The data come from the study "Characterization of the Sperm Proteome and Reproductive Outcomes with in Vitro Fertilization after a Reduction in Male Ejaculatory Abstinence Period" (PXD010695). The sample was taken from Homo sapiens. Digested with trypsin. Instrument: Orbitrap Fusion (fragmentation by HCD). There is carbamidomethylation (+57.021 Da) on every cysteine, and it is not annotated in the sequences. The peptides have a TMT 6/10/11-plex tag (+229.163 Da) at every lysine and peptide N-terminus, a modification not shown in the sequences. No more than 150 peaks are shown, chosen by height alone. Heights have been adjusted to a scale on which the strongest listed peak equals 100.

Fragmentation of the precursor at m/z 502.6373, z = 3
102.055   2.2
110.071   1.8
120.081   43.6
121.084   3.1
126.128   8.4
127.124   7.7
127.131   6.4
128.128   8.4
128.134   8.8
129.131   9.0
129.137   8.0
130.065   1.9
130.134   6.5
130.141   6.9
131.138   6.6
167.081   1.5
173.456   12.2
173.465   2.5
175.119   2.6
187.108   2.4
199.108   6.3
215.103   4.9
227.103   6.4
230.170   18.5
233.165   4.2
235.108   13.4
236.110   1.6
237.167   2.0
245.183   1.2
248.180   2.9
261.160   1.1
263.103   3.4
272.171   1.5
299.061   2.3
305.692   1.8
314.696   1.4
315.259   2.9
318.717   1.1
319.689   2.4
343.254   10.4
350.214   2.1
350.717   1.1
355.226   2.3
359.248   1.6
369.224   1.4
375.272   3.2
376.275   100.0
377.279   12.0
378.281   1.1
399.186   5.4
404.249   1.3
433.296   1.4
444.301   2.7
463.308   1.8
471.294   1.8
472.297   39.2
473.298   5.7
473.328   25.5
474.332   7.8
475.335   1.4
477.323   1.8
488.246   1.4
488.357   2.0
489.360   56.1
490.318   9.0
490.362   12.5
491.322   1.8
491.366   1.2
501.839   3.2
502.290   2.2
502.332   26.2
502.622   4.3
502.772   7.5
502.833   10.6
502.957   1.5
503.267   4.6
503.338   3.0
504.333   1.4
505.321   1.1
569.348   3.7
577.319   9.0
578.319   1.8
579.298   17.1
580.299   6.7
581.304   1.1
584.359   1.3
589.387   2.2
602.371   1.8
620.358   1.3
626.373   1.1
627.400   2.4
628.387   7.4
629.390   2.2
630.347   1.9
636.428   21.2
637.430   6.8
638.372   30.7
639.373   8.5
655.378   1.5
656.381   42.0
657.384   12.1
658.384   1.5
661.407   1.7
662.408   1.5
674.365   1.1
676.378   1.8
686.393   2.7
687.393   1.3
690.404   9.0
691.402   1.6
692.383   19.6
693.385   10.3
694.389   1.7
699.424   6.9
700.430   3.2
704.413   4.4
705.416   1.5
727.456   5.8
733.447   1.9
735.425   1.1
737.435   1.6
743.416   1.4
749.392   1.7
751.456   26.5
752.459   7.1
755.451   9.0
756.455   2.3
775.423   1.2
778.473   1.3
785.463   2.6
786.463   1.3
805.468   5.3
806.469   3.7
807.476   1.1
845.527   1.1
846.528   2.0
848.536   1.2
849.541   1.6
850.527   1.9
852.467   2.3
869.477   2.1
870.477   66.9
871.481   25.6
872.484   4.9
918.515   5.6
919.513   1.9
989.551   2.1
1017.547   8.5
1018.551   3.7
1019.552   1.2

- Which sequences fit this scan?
  IEPSVN[+0.9840]FLK [near certain]

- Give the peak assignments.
  376.28 (y1), 870.48 (b6), 489.36 (y2), 120.08 (F immonium), 656.38 (b4), 472.30 (b2), 638.37 (b4-H2O), 751.46 (y4), 871.48 (b6 iso1), 636.43 (y3), 230.17 (whole tag), 235.11 (internal N[+0.9840]F-CO), 490.36 (y2 iso1), 657.38 (b4 iso1), 377.28 (y1 iso1), 343.25 (b1), 129.13 (reporter), 755.45 (b5), 128.13 (reporter), 1017.55 (b7), 639.37 (b4-H2O iso1), 126.13 (reporter), 128.13 (reporter), 129.14 (reporter), 127.12 (reporter), 628.39 (a4), 752.46 (y4 iso1), 130.14 (reporter), 637.43 (y3 iso1), 131.14 (reporter), 130.13 (reporter), 227.10 (internal EP), 127.13 (reporter), 199.11 (internal EP-CO), 727.46 (a5), 473.30 (b2 iso1), 399.19 (internal PSVN[+0.9840]), 215.10 (internal VN[+0.9840]), 872.48 (b6 iso2), 233.17 (internal FL-CO), 1018.55 (b7 iso1), 569.35 (b3), 263.10 (internal N[+0.9840]F), 121.08 (F immonium iso1), 315.26 (a1), 444.30 (a2), 187.11 (internal SV), 852.47 (b6-H2O), 756.46 (b5 iso1), 102.06 (E immonium), 629.39 (a4 iso1), 989.55 (a7), 733.45 (y4-H2O), 850.53 (y5), 359.25 (y1-NH3), 737.44 (b5-H2O), 236.11 (internal N[+0.9840]F-CO iso1), 658.38 (b4 iso2), 245.18 (y2 2+), 491.37 (y2 iso2), 1019.55 (b7 iso2), 378.28 (y1 iso2), 261.16 (internal FL), 318.72 (y3 2+)

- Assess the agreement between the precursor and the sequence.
  The calculated m/z comes out at 502.6375, for an error of -0.4 ppm.

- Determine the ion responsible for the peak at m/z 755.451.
  m/z 755.451 = b5; the first 5 residues (IEPSV), charge 1+.

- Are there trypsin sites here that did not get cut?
  Zero missed sites.

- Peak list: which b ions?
  b1, b2, b3, b4, b5, b6 and b7.